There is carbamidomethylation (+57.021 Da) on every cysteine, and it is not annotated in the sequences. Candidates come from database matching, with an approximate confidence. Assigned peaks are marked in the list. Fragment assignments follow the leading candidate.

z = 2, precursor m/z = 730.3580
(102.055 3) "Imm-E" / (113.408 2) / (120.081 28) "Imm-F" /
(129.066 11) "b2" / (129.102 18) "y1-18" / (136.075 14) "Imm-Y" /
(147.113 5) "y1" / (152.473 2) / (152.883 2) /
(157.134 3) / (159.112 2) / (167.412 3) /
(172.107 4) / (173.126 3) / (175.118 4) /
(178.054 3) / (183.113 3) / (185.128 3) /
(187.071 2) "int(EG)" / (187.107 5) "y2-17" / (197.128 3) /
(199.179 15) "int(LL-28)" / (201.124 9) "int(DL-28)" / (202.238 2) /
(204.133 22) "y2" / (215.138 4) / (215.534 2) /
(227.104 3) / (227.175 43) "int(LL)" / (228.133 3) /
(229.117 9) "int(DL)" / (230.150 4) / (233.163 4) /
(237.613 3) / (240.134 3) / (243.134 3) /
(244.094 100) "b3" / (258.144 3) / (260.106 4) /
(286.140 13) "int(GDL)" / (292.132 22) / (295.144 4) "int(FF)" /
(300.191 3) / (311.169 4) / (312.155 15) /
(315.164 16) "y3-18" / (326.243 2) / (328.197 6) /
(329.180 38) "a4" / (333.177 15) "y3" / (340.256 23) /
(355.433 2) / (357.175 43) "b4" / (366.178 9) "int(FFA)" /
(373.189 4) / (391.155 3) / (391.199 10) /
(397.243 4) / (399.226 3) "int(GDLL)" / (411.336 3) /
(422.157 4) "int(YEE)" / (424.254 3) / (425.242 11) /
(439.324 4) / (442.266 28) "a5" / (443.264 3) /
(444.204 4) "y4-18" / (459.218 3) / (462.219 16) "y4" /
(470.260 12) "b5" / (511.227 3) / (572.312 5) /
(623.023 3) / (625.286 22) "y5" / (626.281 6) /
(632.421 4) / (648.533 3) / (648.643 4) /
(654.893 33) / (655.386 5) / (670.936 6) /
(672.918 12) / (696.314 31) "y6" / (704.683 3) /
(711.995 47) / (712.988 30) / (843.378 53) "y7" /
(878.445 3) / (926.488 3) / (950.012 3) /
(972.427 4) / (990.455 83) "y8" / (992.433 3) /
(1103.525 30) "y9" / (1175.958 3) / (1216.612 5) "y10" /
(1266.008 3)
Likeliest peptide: AGDLLFFAYEEGK [99%]
Molecular formula: C69H98N14O21
Bond coverage: 11 of 12
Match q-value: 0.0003
Protein match: Gamma-D-glutamyl-L-lysine dipeptidyl-peptidase (ykfC, O35010)
Precursor neutral mass: 1458.701 Da
Residues whose order the peaks leave open: A1-G2

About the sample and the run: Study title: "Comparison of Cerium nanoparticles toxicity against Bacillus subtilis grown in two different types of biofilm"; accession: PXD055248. The sample derives from Bacillus subtilis. Sample details: strain: NCIB3610. Digestion of the proteins employed trypsin. The mass spectrometer was Q Exactive.